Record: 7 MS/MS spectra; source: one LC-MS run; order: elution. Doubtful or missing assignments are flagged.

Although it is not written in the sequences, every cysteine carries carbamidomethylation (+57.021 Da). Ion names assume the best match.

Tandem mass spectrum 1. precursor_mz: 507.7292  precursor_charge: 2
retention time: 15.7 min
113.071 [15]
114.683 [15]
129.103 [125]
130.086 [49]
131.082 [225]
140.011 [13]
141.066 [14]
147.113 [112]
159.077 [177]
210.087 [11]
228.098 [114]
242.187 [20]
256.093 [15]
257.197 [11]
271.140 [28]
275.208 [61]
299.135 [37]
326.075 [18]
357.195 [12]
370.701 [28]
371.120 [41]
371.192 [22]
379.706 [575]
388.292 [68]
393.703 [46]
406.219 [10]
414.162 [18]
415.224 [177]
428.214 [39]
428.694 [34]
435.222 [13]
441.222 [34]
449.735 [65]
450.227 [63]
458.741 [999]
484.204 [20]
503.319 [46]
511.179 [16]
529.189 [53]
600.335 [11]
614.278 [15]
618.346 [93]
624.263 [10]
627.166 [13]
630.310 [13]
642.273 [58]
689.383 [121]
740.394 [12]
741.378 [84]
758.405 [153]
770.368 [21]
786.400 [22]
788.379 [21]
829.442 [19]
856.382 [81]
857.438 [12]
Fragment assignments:
147.113	y1
275.208	y2
388.292	y3
503.319	y4
618.346	y5
689.383	y6
856.382	y7
428.694	y7²⁺
159.077	b2
326.075	b3
627.166	b6
129.103	y1-H2O
130.086	y1-NH3
257.197	y2-H2O
600.335	y5-H2O
758.405	y7-H3PO4
379.706	y7-H3PO4²⁺
829.442	y8-H3PO4
415.224	y8-H3PO4²⁺
141.066	b2-H2O
228.098	b3-H3PO4
299.135	b4-H3PO4
414.162	b5-H3PO4
529.189	b6-H3PO4
642.273	b7-H3PO4
770.368	b8-H3PO4
131.082	a2
458.741	p-H3PO4²⁺
242.187	internal IK
Peptide: SAS(+79.97)ADDIKK
Confidence: 99%
Other contenders: nothing close
Precursor error: +0.8 ppm | Cleavages seen: 7 of 8 | Precursor neutral mass: 1013.444 Da

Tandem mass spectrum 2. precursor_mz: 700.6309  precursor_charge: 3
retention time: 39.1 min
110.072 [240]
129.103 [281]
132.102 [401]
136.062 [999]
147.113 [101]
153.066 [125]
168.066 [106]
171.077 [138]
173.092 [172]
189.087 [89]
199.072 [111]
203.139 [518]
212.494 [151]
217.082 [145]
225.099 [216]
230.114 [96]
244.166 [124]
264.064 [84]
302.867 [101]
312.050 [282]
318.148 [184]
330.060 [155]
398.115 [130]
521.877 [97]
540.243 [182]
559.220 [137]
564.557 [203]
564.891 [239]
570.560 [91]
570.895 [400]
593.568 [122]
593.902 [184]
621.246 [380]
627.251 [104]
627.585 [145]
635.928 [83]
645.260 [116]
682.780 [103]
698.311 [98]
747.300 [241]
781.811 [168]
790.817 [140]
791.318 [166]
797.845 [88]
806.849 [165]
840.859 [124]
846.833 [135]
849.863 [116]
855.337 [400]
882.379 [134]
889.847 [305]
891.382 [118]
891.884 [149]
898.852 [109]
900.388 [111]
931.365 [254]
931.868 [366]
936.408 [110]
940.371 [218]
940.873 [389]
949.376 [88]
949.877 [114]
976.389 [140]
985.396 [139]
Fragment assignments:
132.102	y1
203.139	y2
225.099	b2
540.243	b5
682.780	b11²⁺
747.300	b12²⁺
790.817	b13²⁺
855.337	b14²⁺
898.852	b15²⁺
949.376	b16²⁺
698.311	b12-H3PO4²⁺
781.811	b13-H2O²⁺
849.863	b15-H3PO4²⁺
889.847	b15-H2O²⁺
900.388	b16-H3PO4²⁺
940.371	b16-H2O²⁺
940.873	b16-NH3²⁺
976.389	b17-NH3²⁺
110.072	H immonium
791.318	b13²⁺ iso1
949.877	b16²⁺ iso1
Peptide: HSVTDKRDS(+79.97)EEESESTAL
Confidence: 95%
Other contenders: nothing close
Precursor error: +0.8 ppm | Cleavages seen: 9 of 17 | Precursor neutral mass: 2098.871 Da

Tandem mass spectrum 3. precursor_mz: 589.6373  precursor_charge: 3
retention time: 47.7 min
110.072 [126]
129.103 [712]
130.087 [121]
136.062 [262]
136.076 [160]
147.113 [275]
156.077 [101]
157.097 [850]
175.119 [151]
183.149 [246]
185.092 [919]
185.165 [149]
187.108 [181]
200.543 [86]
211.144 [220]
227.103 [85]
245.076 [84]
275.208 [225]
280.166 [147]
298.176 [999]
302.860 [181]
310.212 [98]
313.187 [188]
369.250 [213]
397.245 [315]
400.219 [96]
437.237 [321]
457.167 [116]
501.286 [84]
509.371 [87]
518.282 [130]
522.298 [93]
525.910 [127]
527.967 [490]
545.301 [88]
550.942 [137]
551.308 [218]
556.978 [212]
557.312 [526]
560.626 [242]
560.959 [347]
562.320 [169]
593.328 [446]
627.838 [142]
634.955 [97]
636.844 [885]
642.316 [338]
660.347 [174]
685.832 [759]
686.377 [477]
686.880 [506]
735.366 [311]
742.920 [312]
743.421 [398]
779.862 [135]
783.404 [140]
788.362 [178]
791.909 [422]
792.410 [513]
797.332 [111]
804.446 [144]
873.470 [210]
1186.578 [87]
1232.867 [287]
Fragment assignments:
147.113	y1
275.208	y2
562.320	y5
804.446	y7
1186.578	y10
642.316	y11²⁺
685.832	y12²⁺
735.366	y13²⁺
791.909	y14²⁺
560.626	y15³⁺
185.092	b2
298.176	b3
397.245	b4
129.103	y1-H2O
130.087	y1-NH3
873.470	y8-H3PO4
437.237	y8-H3PO4²⁺
501.286	y9-H3PO4²⁺
593.328	y11-H3PO4²⁺
636.844	y12-H3PO4²⁺
686.377	y13-H3PO4²⁺
742.920	y14-H3PO4²⁺
280.166	b3-H2O
157.097	a2
369.250	a4
556.978	p-H3PO4³⁺
183.149	internal PL-CO
187.108	internal VS
211.144	internal PL
310.212	internal PLV
313.187	internal PSK
400.219	internal SPSK
560.959	y15³⁺ iso1
686.880	y13-H3PO4²⁺ iso1
743.421	y14-H3PO4²⁺ iso1
792.410	y14²⁺ iso1
Peptide: SPLVSPSKS(+79.97)LEEGTKK
Confidence: 99%
Other contenders: nothing close
Precursor error: +2.1 ppm | Cleavages seen: 10 of 15 | Precursor neutral mass: 1765.890 Da

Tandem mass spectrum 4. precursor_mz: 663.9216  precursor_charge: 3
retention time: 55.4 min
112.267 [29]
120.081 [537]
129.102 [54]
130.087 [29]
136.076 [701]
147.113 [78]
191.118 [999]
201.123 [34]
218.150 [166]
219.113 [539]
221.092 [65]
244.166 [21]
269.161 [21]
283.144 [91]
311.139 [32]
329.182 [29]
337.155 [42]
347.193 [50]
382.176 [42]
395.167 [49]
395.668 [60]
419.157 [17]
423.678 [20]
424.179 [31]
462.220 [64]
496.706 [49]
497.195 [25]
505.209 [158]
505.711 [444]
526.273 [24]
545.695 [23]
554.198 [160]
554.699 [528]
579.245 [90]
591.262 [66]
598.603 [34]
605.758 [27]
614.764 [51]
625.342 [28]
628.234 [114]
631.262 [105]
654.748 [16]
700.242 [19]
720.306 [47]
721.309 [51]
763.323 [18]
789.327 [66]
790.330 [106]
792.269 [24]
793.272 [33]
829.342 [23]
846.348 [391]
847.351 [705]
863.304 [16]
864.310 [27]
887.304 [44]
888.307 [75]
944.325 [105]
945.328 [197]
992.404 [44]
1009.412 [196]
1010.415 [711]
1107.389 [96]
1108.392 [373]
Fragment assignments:
526.273	y4
625.342	y5
763.323	y13-H3PO4²⁺
269.161	b3-H3PO4
792.269	b13-H2O²⁺
631.262	p-H3PO4³⁺
Peptide: S(+79.97)AKDS(+79.97)DDEEEVVHVDR
Confidence: 60%
Other contenders: nothing close
Precursor neutral mass: 1988.743 Da

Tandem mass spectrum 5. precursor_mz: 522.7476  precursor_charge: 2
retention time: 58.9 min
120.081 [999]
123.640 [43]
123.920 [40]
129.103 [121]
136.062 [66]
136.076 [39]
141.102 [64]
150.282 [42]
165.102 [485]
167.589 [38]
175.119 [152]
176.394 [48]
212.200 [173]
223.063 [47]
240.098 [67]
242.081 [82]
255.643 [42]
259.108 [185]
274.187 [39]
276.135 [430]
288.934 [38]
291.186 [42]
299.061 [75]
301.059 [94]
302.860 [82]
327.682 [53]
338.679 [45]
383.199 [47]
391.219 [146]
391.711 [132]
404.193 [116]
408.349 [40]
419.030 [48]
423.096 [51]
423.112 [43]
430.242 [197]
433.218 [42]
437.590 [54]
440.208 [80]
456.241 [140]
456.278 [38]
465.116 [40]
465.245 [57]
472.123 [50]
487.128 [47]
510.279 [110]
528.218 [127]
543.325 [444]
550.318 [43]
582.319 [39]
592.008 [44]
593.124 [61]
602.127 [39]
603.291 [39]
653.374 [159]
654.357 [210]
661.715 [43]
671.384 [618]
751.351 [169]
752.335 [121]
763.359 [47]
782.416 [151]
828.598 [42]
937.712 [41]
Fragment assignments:
175.119	y1
274.187	y2
528.218	y4
276.135	b2
404.193	b3
430.242	y4-H3PO4
543.325	y5-H3PO4
671.384	y6-H3PO4
751.351	y6-H2O
752.335	y6-NH3
440.208	y7-H2O²⁺
259.108	b2-NH3
120.081	F immonium
Peptide: FQQIS(+79.97)SVR
Confidence: 80%
Other contenders: FQQISS(+79.97)VR (20%)
Precursor neutral mass: 1043.481 Da

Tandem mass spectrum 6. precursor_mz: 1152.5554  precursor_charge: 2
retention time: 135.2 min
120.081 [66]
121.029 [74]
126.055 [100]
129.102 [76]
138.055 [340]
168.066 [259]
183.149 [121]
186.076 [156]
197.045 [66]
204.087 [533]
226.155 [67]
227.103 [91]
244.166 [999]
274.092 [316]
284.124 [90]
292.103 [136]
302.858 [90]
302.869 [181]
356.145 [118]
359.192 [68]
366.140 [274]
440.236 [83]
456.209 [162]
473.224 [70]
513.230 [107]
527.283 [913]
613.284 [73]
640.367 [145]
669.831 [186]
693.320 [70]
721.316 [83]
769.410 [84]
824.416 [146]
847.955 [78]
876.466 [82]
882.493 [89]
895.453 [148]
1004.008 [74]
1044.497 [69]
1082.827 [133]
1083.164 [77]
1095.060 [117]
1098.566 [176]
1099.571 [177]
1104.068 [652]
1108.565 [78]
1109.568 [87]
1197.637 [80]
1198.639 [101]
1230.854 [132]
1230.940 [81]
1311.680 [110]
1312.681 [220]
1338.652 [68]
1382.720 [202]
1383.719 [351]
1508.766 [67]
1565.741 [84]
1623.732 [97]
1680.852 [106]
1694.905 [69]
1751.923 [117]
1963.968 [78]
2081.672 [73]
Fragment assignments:
244.166	y2
359.192	y3
527.283	y5
640.367	y6
769.410	y7
882.493	y8
1098.566	y10
1197.637	y11
1311.680	y12
1382.720	y13
129.102	y1-H2O
226.155	y2-H2O
1004.008	y20-NH3²⁺
456.209	b5-H3PO4
513.230	b6-H3PO4
824.416	b9-H3PO4
895.453	b10-H3PO4
1108.565	b12-H3PO4
284.124	internal EGP
1099.571	y10 iso1
1109.568	b12-H3PO4 iso1
1198.639	y11 iso1
Peptide: LS(+79.97)SGEGPTLANVSELELPADPK
Confidence: 40%
Other contenders: LSS(+79.97)GEGPTLANVSELELPADPK (40%); LSSGEGPT(+79.97)LANVSELELPADPK (20%)
Precursor neutral mass: 2303.096 Da

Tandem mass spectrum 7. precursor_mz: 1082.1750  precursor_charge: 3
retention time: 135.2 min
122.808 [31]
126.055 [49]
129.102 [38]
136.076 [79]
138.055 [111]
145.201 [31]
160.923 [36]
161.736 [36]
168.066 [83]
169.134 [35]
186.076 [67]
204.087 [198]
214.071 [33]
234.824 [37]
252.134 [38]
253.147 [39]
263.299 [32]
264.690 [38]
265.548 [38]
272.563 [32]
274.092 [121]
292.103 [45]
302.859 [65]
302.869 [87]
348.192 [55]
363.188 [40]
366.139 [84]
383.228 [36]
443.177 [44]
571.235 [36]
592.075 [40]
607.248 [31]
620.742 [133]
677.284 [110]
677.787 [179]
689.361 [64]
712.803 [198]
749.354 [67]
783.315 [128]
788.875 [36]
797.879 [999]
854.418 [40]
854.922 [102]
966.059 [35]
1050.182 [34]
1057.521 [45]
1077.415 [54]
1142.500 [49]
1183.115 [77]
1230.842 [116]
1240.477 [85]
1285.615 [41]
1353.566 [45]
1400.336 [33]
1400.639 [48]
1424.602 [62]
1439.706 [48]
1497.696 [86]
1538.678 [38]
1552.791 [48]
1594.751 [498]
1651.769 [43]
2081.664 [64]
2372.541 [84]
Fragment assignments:
363.188	y3
1285.615	y12
1400.639	y13
1497.696	y14
749.354	y14²⁺
1594.751	y15
797.879	y15²⁺
854.418	y16²⁺
443.177	b4
571.235	b6
1077.415	b10
1240.477	b11
1353.566	b12
1424.602	b13
129.102	y1-H2O
788.875	y15-H2O²⁺
783.315	b8-H3PO4
1142.500	b11-H3PO4
1439.706	b14-H3PO4
1552.791	b15-H3PO4
348.192	internal YLA
136.076	Y immonium
Peptide: SPEEGAET(+79.97)PVYLALLPPDAEGPHGQFVSEK
Confidence: 80%
Other contenders: PSEEGAET(+79.97)PVYLALLPPDAEGPHGQFVSEK (5%)
Precursor neutral mass: 3243.503 Da

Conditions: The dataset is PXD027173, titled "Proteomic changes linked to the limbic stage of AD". The sample was taken from Homo sapiens. Recorded for this sample: material: brain tissue, entorhinal cortex; clinical group: Alzheimer's disease (Braak stage III-IV); extract: Fe(III)-IMAC phosphopeptide enrichment. Digestion enzyme: trypsin. Spectra were recorded on Q Exactive HF using HCD fragmentation.